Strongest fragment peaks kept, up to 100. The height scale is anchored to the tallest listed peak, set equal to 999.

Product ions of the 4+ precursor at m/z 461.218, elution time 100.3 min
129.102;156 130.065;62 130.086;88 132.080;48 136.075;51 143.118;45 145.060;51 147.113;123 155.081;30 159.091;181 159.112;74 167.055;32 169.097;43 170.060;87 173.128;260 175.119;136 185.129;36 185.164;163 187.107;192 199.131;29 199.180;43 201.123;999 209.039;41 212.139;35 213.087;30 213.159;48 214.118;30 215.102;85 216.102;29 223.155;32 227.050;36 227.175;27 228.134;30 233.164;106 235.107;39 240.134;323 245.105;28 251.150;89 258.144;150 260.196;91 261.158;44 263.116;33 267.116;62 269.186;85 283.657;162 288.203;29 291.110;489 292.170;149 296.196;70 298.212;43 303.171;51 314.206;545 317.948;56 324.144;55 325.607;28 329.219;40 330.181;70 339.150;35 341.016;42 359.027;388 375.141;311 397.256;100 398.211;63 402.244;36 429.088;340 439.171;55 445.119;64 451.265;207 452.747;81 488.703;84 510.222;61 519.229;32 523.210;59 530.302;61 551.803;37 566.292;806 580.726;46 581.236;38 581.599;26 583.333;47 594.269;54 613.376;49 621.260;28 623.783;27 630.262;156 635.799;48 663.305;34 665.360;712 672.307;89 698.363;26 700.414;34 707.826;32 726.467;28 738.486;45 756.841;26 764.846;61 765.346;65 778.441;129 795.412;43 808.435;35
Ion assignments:
m/z 187.107: a2
m/z 159.091: immonium W
m/z 283.657: y4-NH3 2+
m/z 129.102: y1-H2O
m/z 292.170: y4 2+
m/z 147.113: y1
m/z 397.256: y3
m/z 260.196: y2
m/z 672.307: y11 2+
m/z 130.086: y1-NH3
m/z 215.102: b2
m/z 765.346: y13 2+ isotope
m/z 398.211: y6 2+
m/z 764.846: y13 2+
m/z 583.333: y4
m/z 795.412: y6
m/z 663.305: y11-H2O 2+
m/z 707.826: y12 2+
m/z 199.131: y3 2+
m/z 623.783: y10 2+
m/z 698.363: y5
m/z 581.599: y15 3+
Match: VDVNAPDVQAPDWHLK and a calcium ion in place of two protons (+37.947 Da), position not fixed by the fragments
P(correct): 75%
Also possible: other, probability 25%

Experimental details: Organisms in this study: Homo sapiens and Mus musculus. The digesting enzyme was trypsin. Note that the instrument was Q Exactive.